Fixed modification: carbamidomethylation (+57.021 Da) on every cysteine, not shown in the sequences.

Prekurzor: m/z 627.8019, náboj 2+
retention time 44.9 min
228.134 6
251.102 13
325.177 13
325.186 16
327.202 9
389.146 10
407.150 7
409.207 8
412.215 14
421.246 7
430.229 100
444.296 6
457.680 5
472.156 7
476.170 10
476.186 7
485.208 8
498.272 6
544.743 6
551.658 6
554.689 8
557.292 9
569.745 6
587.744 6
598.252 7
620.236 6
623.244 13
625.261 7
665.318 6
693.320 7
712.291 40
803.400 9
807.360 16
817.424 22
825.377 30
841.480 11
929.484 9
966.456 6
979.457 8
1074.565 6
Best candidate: DYQSFAIPGVAS
How sure: strong, 85%
Runners-up: another sequence or form, very weak, 15%
PTMs: none; Formula: C57H83N13O19; Calculated monoisotopic mass: 1253.5928 Da; Cleavages seen: 4 of 11; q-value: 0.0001; Protein match: TonB dependent receptor (CCNA_03615, A0A0H3CDK2); Location: 418-429; Order taken from the database: D1-Q3, S4-A6, P8-G9, V10-S12
Matched peaks:
430.23  y5
712.29  b6
825.38  b7
807.36  b7-H2O
325.19  internal-PGVA
412.22  y5-H2O
623.24  b5-H2O
251.10  a2
389.15  b3-H2O
476.17  b4-H2O
979.46  b9
407.15  b3
228.13  internal-GVA

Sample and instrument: Species sampled: Caulobacter vibrioides NA1000. Sample details: strain: NA1000; medium: PYE. The protein sample was treated with trypsin for digestion. The instrument used was timsTOF Pro.